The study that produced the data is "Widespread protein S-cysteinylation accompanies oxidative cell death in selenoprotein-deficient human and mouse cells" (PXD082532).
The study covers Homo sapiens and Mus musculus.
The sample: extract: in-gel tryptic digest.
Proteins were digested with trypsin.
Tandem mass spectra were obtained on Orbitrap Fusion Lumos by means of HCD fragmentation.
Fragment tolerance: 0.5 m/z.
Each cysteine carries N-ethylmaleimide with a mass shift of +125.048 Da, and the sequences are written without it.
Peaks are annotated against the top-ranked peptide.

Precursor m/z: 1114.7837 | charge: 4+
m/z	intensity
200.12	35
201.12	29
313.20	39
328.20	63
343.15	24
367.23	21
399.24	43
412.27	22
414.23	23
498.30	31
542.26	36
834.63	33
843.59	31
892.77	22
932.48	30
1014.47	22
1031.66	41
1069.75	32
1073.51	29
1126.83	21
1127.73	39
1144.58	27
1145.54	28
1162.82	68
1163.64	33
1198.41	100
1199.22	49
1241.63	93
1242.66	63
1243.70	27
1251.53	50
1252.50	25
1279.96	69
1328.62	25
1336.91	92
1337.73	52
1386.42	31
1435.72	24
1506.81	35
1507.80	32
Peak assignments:
mz,ion
200.12,b_2+
313.20,b_3+
412.27,b_4+
414.23,y_7++
843.59,b_15++
932.48,b_8+
1014.47,b_9-NH3+
1031.66,b_9+ or b_18++
1069.75,y_19++
1073.51,y_9+
1144.58,y_10+ or b_10+
1162.82,y_21++
1198.41,y_22++
1241.63,y_11+
1242.66,y_11+ 13C
1279.96,y_23++
1328.62,b_24-H2O++
1336.91,y_24++
1386.42,y_25++
1435.72,y_13+
1506.81,y_14+
1507.80,y_14+ 13C
Ranked matches:
  QALVEFEDVLGACNAVNYAADNQIYIAGHPAFVNYSTSQK, probability 0.90
PTMs: only the fixed ones
Molecular formula: C199H295N51O64S
Theoretical neutral mass: 4455.1118 Da
Precursor mass error: -1.4 ppm
Explained intensity: 61%
Bond coverage: 15 of 39
Residues whose order the peaks leave open: Q1-A2, E5-D8, V9-A15, A20-D21, N22-I26, G28-H29, P30-A31, F32-V33, N34-K40